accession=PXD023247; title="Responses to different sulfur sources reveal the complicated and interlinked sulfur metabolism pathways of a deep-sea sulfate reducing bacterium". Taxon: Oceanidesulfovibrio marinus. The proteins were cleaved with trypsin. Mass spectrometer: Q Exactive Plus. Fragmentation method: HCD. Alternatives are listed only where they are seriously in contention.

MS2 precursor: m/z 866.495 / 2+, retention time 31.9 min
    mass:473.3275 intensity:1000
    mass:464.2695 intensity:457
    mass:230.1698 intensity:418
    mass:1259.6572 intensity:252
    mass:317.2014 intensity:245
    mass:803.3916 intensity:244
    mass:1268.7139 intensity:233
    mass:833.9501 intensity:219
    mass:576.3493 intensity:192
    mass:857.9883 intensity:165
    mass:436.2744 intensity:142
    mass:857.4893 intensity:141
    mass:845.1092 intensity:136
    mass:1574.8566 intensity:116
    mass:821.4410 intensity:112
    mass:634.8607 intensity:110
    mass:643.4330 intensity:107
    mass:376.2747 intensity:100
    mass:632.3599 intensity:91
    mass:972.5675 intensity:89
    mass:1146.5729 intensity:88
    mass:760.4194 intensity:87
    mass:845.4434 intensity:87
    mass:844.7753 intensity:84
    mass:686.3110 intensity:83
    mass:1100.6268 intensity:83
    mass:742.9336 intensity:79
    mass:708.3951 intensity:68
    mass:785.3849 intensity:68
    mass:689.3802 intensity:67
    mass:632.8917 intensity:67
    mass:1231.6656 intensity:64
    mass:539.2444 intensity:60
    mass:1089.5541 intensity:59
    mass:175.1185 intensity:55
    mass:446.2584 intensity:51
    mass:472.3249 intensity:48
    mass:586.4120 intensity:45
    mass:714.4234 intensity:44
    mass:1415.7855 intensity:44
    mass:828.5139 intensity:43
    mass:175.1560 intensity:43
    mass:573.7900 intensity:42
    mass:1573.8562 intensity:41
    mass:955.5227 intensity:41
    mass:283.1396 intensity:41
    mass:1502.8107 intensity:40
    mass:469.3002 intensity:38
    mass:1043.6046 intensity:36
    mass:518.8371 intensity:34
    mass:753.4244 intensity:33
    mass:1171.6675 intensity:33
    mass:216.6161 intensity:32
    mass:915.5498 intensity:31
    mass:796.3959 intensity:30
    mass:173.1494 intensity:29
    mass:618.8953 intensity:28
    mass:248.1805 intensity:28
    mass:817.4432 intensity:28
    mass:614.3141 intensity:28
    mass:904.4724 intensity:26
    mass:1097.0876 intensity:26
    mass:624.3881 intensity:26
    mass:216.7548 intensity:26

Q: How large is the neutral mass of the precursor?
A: In daltons, 1730.975, from (m/z − 1.00728) × 2.

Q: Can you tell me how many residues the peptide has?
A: The peptide has 14 residues.

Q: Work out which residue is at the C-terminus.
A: K (lysine).

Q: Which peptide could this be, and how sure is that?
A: (+229.16)-SFPAGAGSGQGLPK(+229.16)
Match confidence: 0.99
Could also be: nothing close

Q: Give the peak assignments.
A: 473.3275: y2, 464.2695: b2, 230.1698: intact tag, 1259.6572: b12, 317.2014: b1, 1268.7139: y12, 857.9883: precursor-H2O^2 13C, 436.2744: a2, 857.4893: precursor-H2O^2, 634.8607: y12^2, 643.4330: y4, 376.2747: y1, 632.3599: b4, 972.5675: y8, 1146.5729: b11, 760.4194: b6, 1100.6268: y10, 708.3951: y13^2, 689.3802: b5, 1231.6656: a12, 1089.5541: b10, 446.2584: b2-H2O, 586.4120: y3, 1415.7855: y13, 828.5139: y6, 1043.6046: y9, 1171.6675: y11, 915.5498: y7, 817.4432: b7, 904.4724: b8

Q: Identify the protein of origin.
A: Kinase inhibitor (DQK91_21315, A0A6P1Z9Y5), residues 96 to 109.

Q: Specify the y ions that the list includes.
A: y1, y2, y3, y4, y6, y7, y8, y9, y10, y11, y12 and y13.